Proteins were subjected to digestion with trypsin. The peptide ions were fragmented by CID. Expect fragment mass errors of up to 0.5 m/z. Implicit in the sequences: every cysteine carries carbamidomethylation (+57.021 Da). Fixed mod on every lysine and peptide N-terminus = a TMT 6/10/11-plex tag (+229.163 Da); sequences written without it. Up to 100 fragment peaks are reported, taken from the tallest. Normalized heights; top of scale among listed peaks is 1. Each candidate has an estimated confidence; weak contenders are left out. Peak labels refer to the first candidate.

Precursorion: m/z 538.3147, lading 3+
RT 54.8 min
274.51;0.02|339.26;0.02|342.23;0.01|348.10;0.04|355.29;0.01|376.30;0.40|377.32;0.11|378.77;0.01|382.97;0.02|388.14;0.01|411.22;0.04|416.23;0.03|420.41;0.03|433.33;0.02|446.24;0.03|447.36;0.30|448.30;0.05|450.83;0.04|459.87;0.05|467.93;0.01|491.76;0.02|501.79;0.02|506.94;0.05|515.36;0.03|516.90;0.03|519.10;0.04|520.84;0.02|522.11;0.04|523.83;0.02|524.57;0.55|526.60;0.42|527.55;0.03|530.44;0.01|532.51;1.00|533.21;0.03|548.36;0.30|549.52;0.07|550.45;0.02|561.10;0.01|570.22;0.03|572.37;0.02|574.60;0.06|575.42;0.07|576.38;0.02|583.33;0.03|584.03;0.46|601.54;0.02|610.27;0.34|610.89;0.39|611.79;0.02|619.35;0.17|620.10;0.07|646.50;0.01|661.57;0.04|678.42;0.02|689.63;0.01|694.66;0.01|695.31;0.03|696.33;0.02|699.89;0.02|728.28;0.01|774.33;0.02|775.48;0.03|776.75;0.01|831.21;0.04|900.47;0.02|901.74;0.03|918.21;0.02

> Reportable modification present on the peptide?
Negative.

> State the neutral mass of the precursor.
Evaluating 3 × (m/z − 1.00728) gives 1611.922 Da.

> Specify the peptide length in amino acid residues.
It contains 12 residues.

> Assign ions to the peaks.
{"y1": 376.30, "y2": 447.36, "y3": 548.36, "y6(2+)": 420.41, "b5": 661.57, "b10(2+)": 584.03, "b11(2+)": 619.35, "b9-H2O(2+)": 524.57, "b11-H2O(2+)": 610.27, "prec-H2O(3+)": 532.51, "y1+i": 377.32, "y2+i": 448.30, "y3+i": 549.52}

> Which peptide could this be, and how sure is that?
LSGSSLGSFTAK
Probability correct: 0.99
Also possible: none

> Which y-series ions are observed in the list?
y1, y2, y3 and y6.